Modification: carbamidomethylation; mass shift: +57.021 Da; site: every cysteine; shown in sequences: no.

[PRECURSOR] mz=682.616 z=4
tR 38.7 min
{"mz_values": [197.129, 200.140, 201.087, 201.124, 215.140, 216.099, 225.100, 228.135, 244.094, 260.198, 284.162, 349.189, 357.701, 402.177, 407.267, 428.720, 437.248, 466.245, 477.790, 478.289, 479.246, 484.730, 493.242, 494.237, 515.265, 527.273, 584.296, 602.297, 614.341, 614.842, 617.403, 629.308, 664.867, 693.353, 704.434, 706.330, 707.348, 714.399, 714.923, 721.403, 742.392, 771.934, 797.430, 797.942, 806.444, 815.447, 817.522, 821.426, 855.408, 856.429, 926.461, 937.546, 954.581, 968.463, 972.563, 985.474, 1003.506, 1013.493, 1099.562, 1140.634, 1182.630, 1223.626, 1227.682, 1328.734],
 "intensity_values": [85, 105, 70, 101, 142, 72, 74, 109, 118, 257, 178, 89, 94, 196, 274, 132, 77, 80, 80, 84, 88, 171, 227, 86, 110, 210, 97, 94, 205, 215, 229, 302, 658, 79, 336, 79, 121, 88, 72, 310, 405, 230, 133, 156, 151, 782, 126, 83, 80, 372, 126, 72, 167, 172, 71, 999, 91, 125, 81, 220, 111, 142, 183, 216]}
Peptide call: YTHLNLNEISTLTSGEHLSPIFLK
Chance of being right: 99%
Intensity explained: 78%
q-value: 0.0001
Fragment ions:
197.129  int. TL-18
200.140  int. LN-28
201.124  int. IS
215.140  int. TL
216.099  int. NE-28
228.135  int. LN
244.094  int. NE
260.198  y2
402.177  b3
407.267  y3
428.720  b7^2
466.245  int. THLN
477.790  y8^2
478.289  y8^2 isotope
484.730  b8-17^2
493.242  b8^2
515.265  b4
584.296  b10-18^2
614.341  y11^2
614.842  y11^2 isotope
617.403  y5
629.308  b5
664.867  y12^2
704.434  y6
714.399  a6
721.403  y13^2
742.392  b6
771.934  y14^2
806.444  y15-18^2
815.447  y15^2
817.522  y7
856.429  b7
937.546  y8-17
954.581  y8
968.463  b8-17
985.474  b8
1003.506  b18-18^2
1140.634  y10
1227.682  y11
1328.734  y12

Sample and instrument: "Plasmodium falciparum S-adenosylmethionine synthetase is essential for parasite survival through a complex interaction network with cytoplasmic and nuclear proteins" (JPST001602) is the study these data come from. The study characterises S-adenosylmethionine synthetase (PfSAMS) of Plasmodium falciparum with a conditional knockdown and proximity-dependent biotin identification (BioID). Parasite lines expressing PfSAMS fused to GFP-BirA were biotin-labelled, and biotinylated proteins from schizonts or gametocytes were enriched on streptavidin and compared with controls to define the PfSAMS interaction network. Sample conditions: organism: Plasmodium falciparum; strain: NF54; extract: streptavidin pull-down of biotinylated proteins; method: nanoLC-MS/MS Orbitrap Exploris 480 DDA positive mode. The peptides come from proteins digested with trypsin. Note that fragmentation was by HCD.